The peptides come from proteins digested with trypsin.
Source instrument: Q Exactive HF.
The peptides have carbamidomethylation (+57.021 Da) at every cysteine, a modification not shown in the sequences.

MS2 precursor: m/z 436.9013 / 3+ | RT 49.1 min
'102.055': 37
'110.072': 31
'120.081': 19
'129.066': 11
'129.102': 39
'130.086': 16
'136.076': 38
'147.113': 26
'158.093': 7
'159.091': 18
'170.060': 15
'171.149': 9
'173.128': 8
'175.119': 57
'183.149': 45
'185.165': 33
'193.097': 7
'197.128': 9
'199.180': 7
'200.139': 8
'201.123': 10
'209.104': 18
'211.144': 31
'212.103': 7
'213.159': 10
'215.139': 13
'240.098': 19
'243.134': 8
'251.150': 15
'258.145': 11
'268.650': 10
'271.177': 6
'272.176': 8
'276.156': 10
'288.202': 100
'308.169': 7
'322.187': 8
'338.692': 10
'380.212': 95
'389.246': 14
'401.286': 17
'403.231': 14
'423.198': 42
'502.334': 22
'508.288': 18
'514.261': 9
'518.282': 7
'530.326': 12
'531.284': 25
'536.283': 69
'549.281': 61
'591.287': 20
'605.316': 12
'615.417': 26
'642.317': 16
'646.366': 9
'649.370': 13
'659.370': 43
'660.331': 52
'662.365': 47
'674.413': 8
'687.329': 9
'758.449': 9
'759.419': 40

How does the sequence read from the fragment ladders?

The precursor appears at m/z 436.9013 with charge 3+; its neutral mass is 1307.682 Da.

y series, reading in from the C-terminus, initial value water plus a proton (19.018):
y1 175.119: +156.101 = R
y2 288.202: +113.083 = L/I
y3 403.231: +115.029 = D
y4 531.284: +128.053 = Q
y5 660.331: +129.047 = E
From the last y ion to the whole peptide (MH+): 648.36 = a gap, left open

With a proton (1.007) as the starting point, the b ladder from the N-terminus reads:
b2 209.104: +208.097 = possibly A + H (order not shown)
b3 308.169: +99.065 = V
b4 423.198: +115.029 = D
b5 536.283: +113.085 = L/I
b6 649.370: +113.087 = L/I

From these steps alone: {208.097}VDLLEQDLR. Mass does not tell L from I, so L stands for either.

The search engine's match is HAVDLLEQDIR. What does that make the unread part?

HA weighs 208.096, for the gap of 208.097.
Peptide mass: 1307.683 Da (calculated).

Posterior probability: 0.99
Interpreted peaks: immonium E 102.055, immonium H 110.072, y(1)-NH3 158.093, y(1) 175.119, b(2) 209.104, b(4) 2+ 212.103, b(5) 2+ 268.650, y(2)-NH3 271.177, y(2) 288.202, b(3) 308.169, y(3) 403.231, b(4) 423.198, a(5) 508.288, y(4)-NH3 514.261, y(4) 531.284, b(5) 536.283, y(5)-H2O 642.317, b(6) 649.370, y(5) 660.331